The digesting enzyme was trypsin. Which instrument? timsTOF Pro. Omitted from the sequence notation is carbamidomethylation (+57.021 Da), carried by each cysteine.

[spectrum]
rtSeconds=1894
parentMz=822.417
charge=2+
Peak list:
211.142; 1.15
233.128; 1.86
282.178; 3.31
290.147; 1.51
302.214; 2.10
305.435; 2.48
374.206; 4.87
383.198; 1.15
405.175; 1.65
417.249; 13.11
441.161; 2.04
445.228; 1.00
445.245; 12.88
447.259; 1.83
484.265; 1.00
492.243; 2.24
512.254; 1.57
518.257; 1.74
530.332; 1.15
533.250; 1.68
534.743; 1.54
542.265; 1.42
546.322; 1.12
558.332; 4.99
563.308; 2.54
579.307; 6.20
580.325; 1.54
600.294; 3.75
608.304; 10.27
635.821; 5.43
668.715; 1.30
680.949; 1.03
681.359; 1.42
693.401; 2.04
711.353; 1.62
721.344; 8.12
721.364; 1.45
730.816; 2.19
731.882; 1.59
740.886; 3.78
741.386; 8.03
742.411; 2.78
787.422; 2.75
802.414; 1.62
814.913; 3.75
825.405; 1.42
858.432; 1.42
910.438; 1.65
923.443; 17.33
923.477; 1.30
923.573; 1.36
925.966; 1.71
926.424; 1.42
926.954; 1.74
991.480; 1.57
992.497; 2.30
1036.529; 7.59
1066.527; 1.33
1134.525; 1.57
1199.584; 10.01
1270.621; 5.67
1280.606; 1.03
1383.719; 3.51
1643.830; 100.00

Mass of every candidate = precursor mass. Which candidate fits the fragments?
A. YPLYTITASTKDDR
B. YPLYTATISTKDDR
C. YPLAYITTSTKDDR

The answer is C, YPLAYITTSTKDDR. b and y ions matched: 9 for A, 9 for B and 15 for C.

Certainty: 99%
Marked peaks: y(2) 290.147 | y(3) 405.175 | y(6) 721.344 | y(8) 923.443 | y(9) 1036.529 | y(10) 1199.584 | y(10)^2 600.294 | y(11) 1270.621 | y(11)^2 635.821 | y(12) 1383.719 | y(13)^2 740.886 | b(3) 374.206 | b(4) 445.245 | b(5) 608.304 | b(8) 923.477 | y(13)-H2O^2 731.882 | b(9)-H2O 992.497 | a(2) 233.128 | a(4) 417.249 | p 1643.830 | internal-PLAYI 558.332